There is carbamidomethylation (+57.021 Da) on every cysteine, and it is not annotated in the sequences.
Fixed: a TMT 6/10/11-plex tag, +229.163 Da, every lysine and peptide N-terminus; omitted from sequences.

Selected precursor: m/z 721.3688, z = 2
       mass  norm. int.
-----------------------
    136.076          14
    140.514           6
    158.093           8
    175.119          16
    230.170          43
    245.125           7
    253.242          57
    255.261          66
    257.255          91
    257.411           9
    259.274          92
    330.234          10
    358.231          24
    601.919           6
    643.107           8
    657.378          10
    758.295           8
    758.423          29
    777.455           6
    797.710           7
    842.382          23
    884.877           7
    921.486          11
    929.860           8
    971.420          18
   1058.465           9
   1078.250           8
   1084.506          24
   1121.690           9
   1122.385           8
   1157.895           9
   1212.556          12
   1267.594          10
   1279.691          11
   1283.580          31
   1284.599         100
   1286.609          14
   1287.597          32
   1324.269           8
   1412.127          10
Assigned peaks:
Y immonium	136.076
y1-17	158.093
y1	175.119
whole tag	230.170
y2-17	245.125
a1	330.234
b1	358.231
b4	657.378
b5	758.423
y7	842.382
b6	921.486
y8	971.420
y9	1084.506
Possible sequences:
#1 QIEGTYQMSR	99%
Formula: C58[13C]4H101N16[15N]O20S
Theoretical neutral mass: 1440.7234 Da
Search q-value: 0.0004
Protein: Syntaxin-binding protein 1 (MGAL_10B055939, A0A8B6D5V0)
Position in protein: 512-521
Organism: Mytilus galloprovincialis
Neutral mass: 1440.723 Da
Residues whose order the peaks leave open: Q7-S9

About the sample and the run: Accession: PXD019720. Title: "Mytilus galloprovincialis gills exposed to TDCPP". The sample was taken from Mytilus galloprovincialis. Recorded for this sample: run type: fraction series; material: gills; mixed conditions: control, solvent control (acetone) and TDCPP 10 µg/L at 7 and 28 days; extract: high pH reversed-phase peptide fraction; fraction: fraction 3. Peptides were generated by digestion with trypsin. The mass spectrometer was LTQ Orbitrap Elite.